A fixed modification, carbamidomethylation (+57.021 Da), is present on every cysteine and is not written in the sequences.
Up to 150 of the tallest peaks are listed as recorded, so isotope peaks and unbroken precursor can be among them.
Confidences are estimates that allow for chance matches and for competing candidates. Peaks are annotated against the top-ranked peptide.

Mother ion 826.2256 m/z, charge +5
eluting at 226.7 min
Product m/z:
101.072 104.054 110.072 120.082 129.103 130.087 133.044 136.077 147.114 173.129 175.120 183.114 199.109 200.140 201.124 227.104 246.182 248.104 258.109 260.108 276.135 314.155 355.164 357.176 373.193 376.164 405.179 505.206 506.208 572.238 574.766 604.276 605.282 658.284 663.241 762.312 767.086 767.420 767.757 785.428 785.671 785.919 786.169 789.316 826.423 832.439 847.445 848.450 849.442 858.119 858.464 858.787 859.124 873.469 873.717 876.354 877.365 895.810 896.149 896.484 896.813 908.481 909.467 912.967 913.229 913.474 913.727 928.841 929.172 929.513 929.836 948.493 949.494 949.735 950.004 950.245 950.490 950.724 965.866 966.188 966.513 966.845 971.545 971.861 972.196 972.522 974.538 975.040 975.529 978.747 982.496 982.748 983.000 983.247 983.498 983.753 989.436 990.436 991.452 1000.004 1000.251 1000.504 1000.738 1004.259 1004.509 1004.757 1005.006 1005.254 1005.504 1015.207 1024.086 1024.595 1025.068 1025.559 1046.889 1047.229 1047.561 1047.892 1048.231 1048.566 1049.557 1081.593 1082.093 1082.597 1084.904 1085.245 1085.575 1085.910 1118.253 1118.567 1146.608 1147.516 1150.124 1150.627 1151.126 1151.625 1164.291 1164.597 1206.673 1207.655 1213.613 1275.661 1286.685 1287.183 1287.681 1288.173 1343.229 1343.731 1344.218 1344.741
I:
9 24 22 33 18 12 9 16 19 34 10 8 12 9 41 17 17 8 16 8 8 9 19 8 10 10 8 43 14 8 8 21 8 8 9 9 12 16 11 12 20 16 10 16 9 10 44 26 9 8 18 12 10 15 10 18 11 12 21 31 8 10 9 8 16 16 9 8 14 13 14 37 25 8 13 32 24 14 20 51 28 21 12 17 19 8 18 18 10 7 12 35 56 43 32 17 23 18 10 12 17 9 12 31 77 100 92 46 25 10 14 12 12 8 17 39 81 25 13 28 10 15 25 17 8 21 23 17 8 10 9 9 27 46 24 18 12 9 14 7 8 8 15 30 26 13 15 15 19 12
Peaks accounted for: 101.072 = imm Q; 104.054 = imm M; 110.072 = imm H; 120.082 = imm F; 129.103 = y1-H2O; 130.087 = y1-NH3; 133.044 = imm C(cam); 136.077 = imm Y; 147.114 = y1; 173.129 = a2; 183.114 = b2-H2O; 201.124 = b2; 246.182 = y2; 314.155 = b3-H2O; 355.164 = internal PEQ; 357.176 = internal EQV; 373.193 = internal VIC; 767.086 = y20^3; 767.420 = y20^3 iso1; 767.757 = y20^3 iso2; 832.439 = y7; 858.119 = y22^3; 895.810 = y23^3; 896.149 = y23^3 iso1; 896.484 = y23^3 iso2; 896.813 = y23^3 iso3; 928.841 = y24^3; 929.172 = y24^3 iso1; 929.513 = y24^3 iso2; 971.545 = y25^3; 974.538 = y17^2; 975.040 = y17^2 iso1; 989.436 = b8; 990.436 = b8 iso1; 1024.086 = y18^2; 1024.595 = y18^2 iso1; 1046.889 = y27^3; 1047.229 = y27^3 iso1; 1047.561 = y27^3 iso2; 1047.892 = y27^3 iso3; 1081.593 = y19^2; 1082.093 = y19^2 iso1; 1082.597 = y19^2 iso2; 1084.904 = y28^3; 1085.245 = y28^3 iso1; 1085.575 = y28^3 iso2; 1085.910 = y28^3 iso3; 1150.124 = y20^2; 1150.627 = y20^2 iso1; 1151.126 = y20^2 iso2; 1151.625 = y20^2 iso3; 1206.673 = y21^2; 1286.685 = y22^2; 1287.183 = y22^2 iso1; 1287.681 = y22^2 iso2; 1288.173 = y22^2 iso3; 1343.229 = y23^2; 1343.731 = y23^2 iso1
Proposed sequence: ISMFCHVNPEQVICIHDVSSTYRVPVLLEEQSIVK
Confidence in the match: 90%
Calculated mass: 4126.0690 Da | Explained intensity: 39% | Bond coverage: 15 of 34 | Source protein: CTP synthase 2 (CTPS2, Q9NRF8) | Organism: Homo sapiens | Order not shown by the fragments: I1-S2, M3-V7, P9-E10, S19-L28, E29-I33

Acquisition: This one is from Homo sapiens. Recorded for this sample: material: cell line; strain: OVCA433. The proteins had been digested by trypsin. Frag. method: HCD.